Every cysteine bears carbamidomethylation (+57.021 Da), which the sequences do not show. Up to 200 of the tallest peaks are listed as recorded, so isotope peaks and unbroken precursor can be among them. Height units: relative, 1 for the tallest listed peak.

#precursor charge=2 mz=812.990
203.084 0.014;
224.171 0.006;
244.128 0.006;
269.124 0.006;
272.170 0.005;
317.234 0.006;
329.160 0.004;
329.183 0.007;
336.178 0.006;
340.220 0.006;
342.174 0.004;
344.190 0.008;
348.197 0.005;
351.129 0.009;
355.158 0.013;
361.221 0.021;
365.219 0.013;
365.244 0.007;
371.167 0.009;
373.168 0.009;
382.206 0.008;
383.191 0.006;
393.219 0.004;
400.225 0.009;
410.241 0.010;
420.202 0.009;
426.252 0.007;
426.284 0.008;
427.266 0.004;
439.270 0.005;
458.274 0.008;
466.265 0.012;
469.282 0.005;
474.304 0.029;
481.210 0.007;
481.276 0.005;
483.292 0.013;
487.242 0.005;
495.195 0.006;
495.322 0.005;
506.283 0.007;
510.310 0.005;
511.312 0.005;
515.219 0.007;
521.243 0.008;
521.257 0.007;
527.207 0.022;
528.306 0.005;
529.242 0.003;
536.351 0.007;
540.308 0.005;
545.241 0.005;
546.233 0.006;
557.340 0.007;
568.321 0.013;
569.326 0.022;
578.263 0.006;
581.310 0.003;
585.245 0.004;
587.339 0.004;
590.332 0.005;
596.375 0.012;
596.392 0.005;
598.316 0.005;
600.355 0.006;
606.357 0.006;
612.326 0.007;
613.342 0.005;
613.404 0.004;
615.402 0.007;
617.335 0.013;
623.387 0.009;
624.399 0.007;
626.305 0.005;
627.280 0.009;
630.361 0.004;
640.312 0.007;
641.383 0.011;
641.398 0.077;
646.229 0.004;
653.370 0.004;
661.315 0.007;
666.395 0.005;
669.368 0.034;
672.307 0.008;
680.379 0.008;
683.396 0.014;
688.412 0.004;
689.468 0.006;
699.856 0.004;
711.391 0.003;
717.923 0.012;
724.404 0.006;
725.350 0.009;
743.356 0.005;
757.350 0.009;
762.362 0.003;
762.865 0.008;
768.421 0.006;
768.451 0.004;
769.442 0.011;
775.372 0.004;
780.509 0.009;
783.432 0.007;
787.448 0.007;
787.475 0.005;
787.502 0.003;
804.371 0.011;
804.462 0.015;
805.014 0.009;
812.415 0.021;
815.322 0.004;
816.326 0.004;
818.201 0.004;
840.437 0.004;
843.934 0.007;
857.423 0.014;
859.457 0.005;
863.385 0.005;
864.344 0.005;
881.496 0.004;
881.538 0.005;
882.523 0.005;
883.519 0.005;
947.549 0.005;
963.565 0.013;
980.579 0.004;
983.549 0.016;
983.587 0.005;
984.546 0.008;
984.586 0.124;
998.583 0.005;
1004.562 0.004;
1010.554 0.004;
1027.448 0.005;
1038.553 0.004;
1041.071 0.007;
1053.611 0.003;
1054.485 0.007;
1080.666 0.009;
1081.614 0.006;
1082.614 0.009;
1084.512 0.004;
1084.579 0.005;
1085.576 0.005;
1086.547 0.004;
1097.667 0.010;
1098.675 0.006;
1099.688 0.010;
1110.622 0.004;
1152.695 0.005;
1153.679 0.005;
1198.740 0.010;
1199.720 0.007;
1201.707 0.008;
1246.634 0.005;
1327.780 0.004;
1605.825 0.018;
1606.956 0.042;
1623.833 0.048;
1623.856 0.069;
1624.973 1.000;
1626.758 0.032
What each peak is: y3 at 361.221; y4 at 474.304; y9 at 984.586; y10 at 1097.667; b4 at 427.266; b5 at 528.306; b6 at 641.398; y3-NH3 at 344.190; y7-NH3 at 769.442; y13-H2O++ at 683.396; b4-NH3 at 410.241; b5-H2O at 510.310; b6-H2O at 623.387; a6 at 613.404; precursor-NH3++ at 804.462; precursor at 1624.973; y10 13C at 1098.675
First choice: KLGQTLPTVNVISVR
Confidence in the match: weak
Neutral mass: 1623.965 Da

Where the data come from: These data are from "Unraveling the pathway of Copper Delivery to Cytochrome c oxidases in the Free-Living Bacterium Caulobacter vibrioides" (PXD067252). Sample species: Caulobacter vibrioides NA1000. Sample conditions: strain: NA1000; material: whole cells. Proteolysis was carried out with trypsin. Instrument used: timsTOF Pro.